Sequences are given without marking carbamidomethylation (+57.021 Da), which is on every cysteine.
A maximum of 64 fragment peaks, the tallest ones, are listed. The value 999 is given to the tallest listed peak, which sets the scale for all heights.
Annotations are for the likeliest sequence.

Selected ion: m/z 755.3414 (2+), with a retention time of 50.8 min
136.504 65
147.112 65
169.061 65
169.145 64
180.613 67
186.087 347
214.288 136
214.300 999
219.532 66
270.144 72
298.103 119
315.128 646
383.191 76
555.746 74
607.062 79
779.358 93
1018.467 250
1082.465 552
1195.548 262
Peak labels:
- y1, 147.112
- b2-NH3, 169.061
- b2, 186.087
- b3-NH3, 298.103
- b3, 315.128
- y6, 779.358
- y9-CH4SO, 1018.467
- y9, 1082.465
- y10, 1195.548
Peptide candidates:
1. ANELSESM[Oxidation]NEIEK: 90%
Matched intensity: 59% | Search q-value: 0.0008 | From protein: Methyl-accepting chemotaxis sensory transducer (NAMH_0226, B9L7P2) | Protein positions: 282-294 | Neutral mass: 1508.668 Da

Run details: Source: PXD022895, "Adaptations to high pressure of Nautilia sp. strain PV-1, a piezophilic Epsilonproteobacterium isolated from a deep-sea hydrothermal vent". The sample under study is from Nautilia sp. PV-1. Conditions of this sample: strain: PV-1; material: cells; genome: NZ_CP026530. Proteolytic enzyme: trypsin. Acquisition instrument: Q Exactive HF.